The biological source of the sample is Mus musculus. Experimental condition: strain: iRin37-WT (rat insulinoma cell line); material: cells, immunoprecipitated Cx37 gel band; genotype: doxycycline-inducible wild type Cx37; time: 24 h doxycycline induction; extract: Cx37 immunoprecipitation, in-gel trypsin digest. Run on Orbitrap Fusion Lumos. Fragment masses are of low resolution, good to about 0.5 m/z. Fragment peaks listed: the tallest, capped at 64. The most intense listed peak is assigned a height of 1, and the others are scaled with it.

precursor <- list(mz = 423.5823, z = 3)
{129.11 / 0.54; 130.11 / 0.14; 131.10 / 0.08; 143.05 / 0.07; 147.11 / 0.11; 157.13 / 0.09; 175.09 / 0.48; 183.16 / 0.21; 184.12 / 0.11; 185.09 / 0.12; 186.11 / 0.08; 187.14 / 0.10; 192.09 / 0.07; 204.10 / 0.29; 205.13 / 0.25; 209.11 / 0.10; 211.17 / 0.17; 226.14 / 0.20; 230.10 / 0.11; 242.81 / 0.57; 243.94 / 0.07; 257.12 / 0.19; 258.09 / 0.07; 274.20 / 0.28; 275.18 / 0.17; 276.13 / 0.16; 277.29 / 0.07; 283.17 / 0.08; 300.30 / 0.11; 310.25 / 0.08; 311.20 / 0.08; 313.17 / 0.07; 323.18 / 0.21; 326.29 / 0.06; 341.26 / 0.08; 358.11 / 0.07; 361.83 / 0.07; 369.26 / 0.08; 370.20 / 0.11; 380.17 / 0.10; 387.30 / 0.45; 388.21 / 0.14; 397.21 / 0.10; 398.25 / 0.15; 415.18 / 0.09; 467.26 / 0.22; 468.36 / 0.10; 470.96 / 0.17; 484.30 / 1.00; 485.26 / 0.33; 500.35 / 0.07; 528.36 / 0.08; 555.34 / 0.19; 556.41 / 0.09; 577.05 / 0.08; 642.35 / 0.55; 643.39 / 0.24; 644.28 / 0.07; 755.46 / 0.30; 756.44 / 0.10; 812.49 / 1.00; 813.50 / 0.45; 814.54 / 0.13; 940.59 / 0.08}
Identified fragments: 175.09 -> y1 +R, 274.20 -> y2 +V, 387.30 -> y3 +L, 323.18 -> y5++ +QE, 313.17 -> b5++, 157.13 -> y1-H2O, 257.12 -> y2-NH3, 369.26 -> y3-H2O, 370.20 -> y3-NH3, 310.25 -> b3-NH3, 185.09 -> a2, 388.21 -> y3 M+1
Interpretation: VLNQK[Acetyl]QELVR, low, 50%; alternatively [Acetyl]-VLNQKQELVR, low, 45%
Measured neutral mass: 1267.725 Da